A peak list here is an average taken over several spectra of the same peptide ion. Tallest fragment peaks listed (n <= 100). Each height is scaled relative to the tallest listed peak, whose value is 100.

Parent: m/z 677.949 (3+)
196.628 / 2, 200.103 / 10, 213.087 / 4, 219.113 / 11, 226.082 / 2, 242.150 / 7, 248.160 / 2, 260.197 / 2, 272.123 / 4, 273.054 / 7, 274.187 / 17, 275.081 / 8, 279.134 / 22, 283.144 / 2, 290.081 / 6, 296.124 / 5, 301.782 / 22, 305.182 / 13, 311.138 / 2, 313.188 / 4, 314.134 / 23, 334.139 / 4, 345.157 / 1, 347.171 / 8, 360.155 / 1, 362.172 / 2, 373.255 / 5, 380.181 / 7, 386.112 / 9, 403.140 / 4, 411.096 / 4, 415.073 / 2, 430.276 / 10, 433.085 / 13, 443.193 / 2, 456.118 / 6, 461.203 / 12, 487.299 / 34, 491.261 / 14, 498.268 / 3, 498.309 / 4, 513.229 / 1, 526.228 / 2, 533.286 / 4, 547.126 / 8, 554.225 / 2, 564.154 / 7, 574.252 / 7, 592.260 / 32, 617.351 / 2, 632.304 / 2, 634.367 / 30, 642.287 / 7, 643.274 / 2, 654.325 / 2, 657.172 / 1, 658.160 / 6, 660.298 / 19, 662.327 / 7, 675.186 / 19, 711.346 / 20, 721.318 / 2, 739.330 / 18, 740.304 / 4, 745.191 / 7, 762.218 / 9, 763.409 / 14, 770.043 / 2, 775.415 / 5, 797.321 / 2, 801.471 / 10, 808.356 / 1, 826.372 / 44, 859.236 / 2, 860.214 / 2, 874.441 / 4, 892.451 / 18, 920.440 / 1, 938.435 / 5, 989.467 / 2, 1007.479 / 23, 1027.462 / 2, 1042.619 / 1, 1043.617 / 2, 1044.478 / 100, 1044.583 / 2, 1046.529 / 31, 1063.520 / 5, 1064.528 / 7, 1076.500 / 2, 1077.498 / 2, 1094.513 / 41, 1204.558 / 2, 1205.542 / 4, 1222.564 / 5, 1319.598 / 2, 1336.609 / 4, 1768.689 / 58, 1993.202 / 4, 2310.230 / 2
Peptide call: M(+15.99)RC(+57.02)ECNQSDEEFGGVVR (confidence 99%)
Modified residues: oxidation on M1 and carbamidomethylation on C3; Monoisotopic mass: 2030.8244 Da; Intensity explained: 26%; Bonds covered: 11 of 16; Source protein: Anthranilate synthase component 1 (trpE, P00895); Location: 234-250; Organism: Escherichia coli; Order not fixed by the main ion series: M1-C5, V16-R17
Assignments:
y2+: 274.187
internal GGVV: 313.188
internal EFG: 334.139
y3+: 373.255
y4+: 430.276
y5+: 487.299
y6+: 634.367
y12-NH3++: 660.298
y7+: 763.409
y8-H2O+: 874.441
y8+: 892.451
y9-H2O+: 989.467
y9+: 1007.479
y10-H2O+: 1076.500
y10-H2O+ isotope: 1077.498
y10+: 1094.513
y11-H2O+: 1204.558
y11-NH3+: 1205.542
y11+: 1222.564
y12+: 1336.609

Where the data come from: This sample is of Escherichia coli origin. Method used for fragmentation: HCD.